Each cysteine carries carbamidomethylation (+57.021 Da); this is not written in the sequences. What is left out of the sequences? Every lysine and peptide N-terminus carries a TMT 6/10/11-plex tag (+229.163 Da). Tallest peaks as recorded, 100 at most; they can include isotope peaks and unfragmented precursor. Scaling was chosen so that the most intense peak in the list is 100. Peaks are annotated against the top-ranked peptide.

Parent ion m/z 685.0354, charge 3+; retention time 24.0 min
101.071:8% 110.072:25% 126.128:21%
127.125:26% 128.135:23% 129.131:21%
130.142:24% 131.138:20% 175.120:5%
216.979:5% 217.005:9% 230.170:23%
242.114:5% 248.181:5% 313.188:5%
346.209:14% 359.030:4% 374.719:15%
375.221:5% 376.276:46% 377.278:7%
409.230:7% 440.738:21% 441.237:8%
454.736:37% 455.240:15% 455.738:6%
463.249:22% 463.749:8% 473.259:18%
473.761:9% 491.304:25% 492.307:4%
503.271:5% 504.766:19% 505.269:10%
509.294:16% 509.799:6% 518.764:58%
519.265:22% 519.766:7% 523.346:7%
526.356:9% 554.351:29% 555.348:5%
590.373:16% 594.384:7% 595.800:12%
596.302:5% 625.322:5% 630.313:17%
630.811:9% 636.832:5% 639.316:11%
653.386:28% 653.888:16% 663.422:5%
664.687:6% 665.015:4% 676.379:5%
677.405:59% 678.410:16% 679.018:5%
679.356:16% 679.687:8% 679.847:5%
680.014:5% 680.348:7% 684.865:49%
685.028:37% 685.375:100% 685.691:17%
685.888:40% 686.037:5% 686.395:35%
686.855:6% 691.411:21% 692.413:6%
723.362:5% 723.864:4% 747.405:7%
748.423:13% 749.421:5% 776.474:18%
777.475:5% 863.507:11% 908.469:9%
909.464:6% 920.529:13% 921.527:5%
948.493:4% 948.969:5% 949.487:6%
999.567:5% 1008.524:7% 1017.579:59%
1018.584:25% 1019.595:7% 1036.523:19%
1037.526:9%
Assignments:
| m/z | ion |
|---|---|
| 376.276 | y1 +K |
| 491.304 | y2 +D |
| 590.373 | y3 +V |
| 677.405 | y4 +S |
| 776.474 | y5 +V |
| 863.507 | y6 +S |
| 920.529 | y7 +G |
| 1017.579 | y8 +P |
| 509.294 | y8++ |
| 554.351 | b4 |
| 691.411 | b5 +H |
| 346.209 | b5++ |
| 374.719 | b6++ +G |
| 908.469 | b7 +C |
| 454.736 | b7++ |
| 1036.523 | b8 +Q |
| 518.764 | b8++ |
| 595.800 | b10++ +PG |
| 639.316 | b11++ +S |
| 999.567 | y8-H2O |
| 630.313 | b11-H2O++ |
| 679.847 | b12-H2O++ |
| 723.362 | b13-H2O++ |
| 526.356 | a4 |
| 1008.524 | a8 |
| 679.356 | precursor-NH3+++ |
| 242.114 | internal PGS |
| 101.071 | imm(Q) |
| 110.072 | imm(H) |
| 230.170 | tag ion |
| 126.128 | tag reporter |
| 127.125 | tag reporter |
| 128.135 | tag reporter |
| 129.131 | tag reporter |
| 130.142 | tag reporter |
| 131.138 | tag reporter |
| 375.221 | b6++ isotope |
| 377.278 | y1 isotope |
| 455.240 | b7++ isotope |
| 455.738 | b7++ 2nd isotope |
| 492.307 | y2 isotope |
| 509.799 | y8++ isotope |
| 519.265 | b8++ isotope |
| 519.766 | b8++ 2nd isotope |
| 596.302 | b10++ isotope |
| 630.811 | b11-H2O++ isotope |
| 678.410 | y4 isotope |
| 679.687 | precursor-NH3+++ isotope |
| 680.348 | b12-H2O++ isotope |
| 692.413 | b5 isotope |
| 723.864 | b13-H2O++ isotope |
| 777.475 | y5 isotope |
| 921.527 | y7 isotope |
| 1018.584 | y8 isotope |
| 1019.595 | y8 2nd isotope |
| 1037.526 | b8 isotope |
First choice: GPGLHGCQPGSVSVDK
Confidence: 0.99
Mods: only the fixed ones | Monoisotopic mass: 2052.0828 Da | Precursor error: +0.8 ppm | Bonds covered: 12 of 15 | Source protein: E3 ubiquitin-protein ligase TRIM56 (Trim56, A6J044) | Location: 652-667 | Protein's organism: Rattus norvegicus | Observed mass: 2052.084 Da | Residues the ladder does not order: G1-L4

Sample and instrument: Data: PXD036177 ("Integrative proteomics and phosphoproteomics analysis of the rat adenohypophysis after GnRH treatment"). The sample was obtained from Rattus norvegicus. Peptides were generated by digestion with trypsin. Fragment spectra were generated by HCD and measured on Q Exactive HF.